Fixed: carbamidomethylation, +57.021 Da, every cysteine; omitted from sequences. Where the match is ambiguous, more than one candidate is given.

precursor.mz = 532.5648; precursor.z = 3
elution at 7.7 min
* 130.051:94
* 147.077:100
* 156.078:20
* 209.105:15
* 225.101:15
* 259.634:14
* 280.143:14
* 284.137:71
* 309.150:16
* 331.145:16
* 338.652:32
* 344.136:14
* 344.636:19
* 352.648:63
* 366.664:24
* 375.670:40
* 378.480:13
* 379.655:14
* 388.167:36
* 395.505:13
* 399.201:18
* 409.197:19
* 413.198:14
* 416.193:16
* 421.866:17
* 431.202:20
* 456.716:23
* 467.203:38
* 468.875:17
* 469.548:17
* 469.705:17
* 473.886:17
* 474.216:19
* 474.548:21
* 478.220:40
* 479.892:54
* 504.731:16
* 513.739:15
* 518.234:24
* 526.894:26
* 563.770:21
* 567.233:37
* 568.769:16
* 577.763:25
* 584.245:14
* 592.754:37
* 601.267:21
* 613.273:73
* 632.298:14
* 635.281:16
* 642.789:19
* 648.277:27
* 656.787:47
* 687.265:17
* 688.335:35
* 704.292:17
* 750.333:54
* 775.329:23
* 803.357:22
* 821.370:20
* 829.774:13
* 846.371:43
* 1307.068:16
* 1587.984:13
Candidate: [Carbamyl]-DHRDHAAHSNQHQ
Confidence in the match: 0.75
Neutral mass: 1594.673 Da
Peaks accounted for: y1-NH3 130.05, y1 147.08, int HA 209.11, int HS 225.10, int HAA 280.14, y2 284.14, b5-NH3^2 344.14, b5^2 352.65, y6-H2O^2 366.66, y6^2 375.67, b6-NH3^2 379.66, b6^2 388.17, int HRD 409.20, int HSNQ 467.20, y12^3 479.89, precursor-NH3^3 526.89, b4 567.23, b10-NH3^2 584.25, b10^2 592.75, y5 613.27, b11-NH3^2 648.28, b11^2 656.79, b5-NH3 687.27, b5 704.29, y6 750.33, b6 775.33, y7-H2O 803.36, y7 821.37, b7 846.37

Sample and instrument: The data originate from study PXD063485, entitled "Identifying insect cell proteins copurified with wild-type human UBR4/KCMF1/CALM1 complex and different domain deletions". The origin of the sample is Trichoplusia ni. Sample details: strain: High Five cells; material: purified recombinant human UBR4/KCMF1/CALM1 complex with copurified insect proteins; extract: HisTrap affinity and size-exclusion purification. Protease for the digest: trypsin. How were the spectra acquired? On Orbitrap Exploris 480, using HCD.